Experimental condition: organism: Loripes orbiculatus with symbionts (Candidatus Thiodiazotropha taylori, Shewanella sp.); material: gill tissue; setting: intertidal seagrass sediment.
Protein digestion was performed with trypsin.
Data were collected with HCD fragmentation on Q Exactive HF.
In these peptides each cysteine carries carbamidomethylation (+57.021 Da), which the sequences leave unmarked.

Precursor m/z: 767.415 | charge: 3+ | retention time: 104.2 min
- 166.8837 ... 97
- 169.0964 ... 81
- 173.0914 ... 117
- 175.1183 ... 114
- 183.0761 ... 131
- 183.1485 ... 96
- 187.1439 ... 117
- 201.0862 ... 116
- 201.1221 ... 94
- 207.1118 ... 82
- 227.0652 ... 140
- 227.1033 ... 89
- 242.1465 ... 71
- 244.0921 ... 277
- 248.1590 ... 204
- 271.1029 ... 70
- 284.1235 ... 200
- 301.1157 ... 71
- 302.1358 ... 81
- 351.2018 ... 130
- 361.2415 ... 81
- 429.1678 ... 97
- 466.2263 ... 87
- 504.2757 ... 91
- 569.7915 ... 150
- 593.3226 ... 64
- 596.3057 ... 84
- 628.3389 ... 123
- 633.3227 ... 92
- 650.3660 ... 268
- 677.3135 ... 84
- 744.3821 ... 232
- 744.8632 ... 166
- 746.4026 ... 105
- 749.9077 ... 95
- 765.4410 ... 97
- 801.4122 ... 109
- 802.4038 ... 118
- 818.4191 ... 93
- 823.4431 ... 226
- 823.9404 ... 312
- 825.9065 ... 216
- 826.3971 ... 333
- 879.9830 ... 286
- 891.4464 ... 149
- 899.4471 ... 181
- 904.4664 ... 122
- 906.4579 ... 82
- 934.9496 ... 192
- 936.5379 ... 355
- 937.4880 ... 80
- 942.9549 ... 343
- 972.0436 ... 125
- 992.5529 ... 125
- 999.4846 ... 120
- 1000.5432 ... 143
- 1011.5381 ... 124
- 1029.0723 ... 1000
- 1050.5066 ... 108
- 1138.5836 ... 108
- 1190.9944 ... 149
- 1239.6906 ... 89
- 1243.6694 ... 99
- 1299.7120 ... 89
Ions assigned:
ion	m/z
y_2 +TK	248.1590
y_4 +QQ	504.2757
y_5 +E	633.3227
y_6 +L	746.4026
y_8 +SA	904.4664
y_13++	749.9077
y_14++ +F	823.4431
y_15++ +L	879.9830
y_16++ +L	936.5379
y_17++ +A	972.0436
y_18++ +G	1000.5432
y_19++ +G	1029.0723
b_2 +DQ	244.0921
b_3 +G	301.1157
b_5 +GA	429.1678
b_8 +LLF	802.4038
b_2-NH3	227.0652
int GAL	242.1465
y_14++ isotope	823.9404
Call: DQGGALLFRPVELSALEQQTK, probability 0.99
Molecular formula: C101H166N28O33
Explained intensity: 40%
Cleavages seen: 12 of 20
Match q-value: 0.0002